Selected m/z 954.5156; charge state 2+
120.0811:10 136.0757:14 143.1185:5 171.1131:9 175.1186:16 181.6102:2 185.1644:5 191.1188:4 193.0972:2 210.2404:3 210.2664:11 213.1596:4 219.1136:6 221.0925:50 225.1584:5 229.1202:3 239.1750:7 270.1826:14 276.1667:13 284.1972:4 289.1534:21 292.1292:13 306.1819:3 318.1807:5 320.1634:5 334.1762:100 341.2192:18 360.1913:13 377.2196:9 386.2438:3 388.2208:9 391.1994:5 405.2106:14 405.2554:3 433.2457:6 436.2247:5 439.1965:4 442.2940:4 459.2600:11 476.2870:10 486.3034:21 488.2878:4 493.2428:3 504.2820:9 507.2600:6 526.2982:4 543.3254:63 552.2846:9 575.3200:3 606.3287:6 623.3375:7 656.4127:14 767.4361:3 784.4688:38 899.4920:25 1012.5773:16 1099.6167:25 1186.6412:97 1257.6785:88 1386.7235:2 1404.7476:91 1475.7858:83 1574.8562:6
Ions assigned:
175.1186	y1
276.1667	y2
486.3034	y4
543.3254	y5
656.4127	y6
784.4688	y7
899.4920	y8
1012.5773	y9
1099.6167	y10
1186.6412	y11
1257.6785	y12
1404.7476	y13
1475.7858	y14
1574.8562	y15
221.0925	b2
334.1762	b3
433.2457	b4
504.2820	b5
526.2982	y5-NH3
767.4361	y7-NH3
193.0972	a2
306.1819	a3
476.2870	a5
143.1185	internal GL-CO
171.1131	internal GL
185.1644	internal LV-CO
191.1188	internal AF-CO
213.1596	internal LV
219.1136	internal AF
229.1202	internal LD
270.1826	internal GLV
284.1972	internal LVA
318.1807	internal VAF
341.2192	internal GLVA
120.0811	immonium F
136.0757	immonium Y
ID: YGLVAFASSLDQIGPITR [0.99]
Formula: C87H138N22O26 | Calculated monoisotopic mass: 1907.0153 Da | Intensity explained: 83% | Cleavages seen: 15 of 17 | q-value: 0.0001 | Protein's organism: Bacillus subtilis

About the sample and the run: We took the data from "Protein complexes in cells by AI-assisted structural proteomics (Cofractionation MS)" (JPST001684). The sample analysed here came from Bacillus subtilis subsp. subtilis str. 168. Sample conditions: strain: 168. Digestion: trypsin. MS used: Q Exactive.